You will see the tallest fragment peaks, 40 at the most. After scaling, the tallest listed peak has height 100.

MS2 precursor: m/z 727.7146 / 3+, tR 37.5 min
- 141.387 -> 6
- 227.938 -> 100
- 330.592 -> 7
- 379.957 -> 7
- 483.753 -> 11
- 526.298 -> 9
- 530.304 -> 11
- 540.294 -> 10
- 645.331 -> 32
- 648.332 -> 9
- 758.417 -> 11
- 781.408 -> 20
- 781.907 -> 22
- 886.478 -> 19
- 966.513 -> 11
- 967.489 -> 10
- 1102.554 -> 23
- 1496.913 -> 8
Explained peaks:
645.33  y5
1102.55  y9
886.48  y7
483.75  b9²⁺
530.30  y4
966.51  b9
758.42  y6
540.29  b10²⁺
648.33  b12²⁺
Peptide call: KKHADSVAELSEQIDNLQR
ID confidence: very likely
Elemental formula: C91H153N29O33 | Monoisotopic mass: 2180.1186 Da | Precursor mass error: +1.6 ppm | Bond coverage: 6 of 18 | Precursor neutral mass: 2180.122 Da | Residues whose order the peaks leave open: K1-E9, S11-E12, N16-R19

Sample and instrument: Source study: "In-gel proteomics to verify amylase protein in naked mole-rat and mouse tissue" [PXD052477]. The study covers Mus musculus and Heterocephalus glaber. Conditions of this sample: extract: in-gel tryptic digest. Digestion was done with trypsin. For these measurements the instrument was Orbitrap Exploris 480 and fragmentation was done by HCD.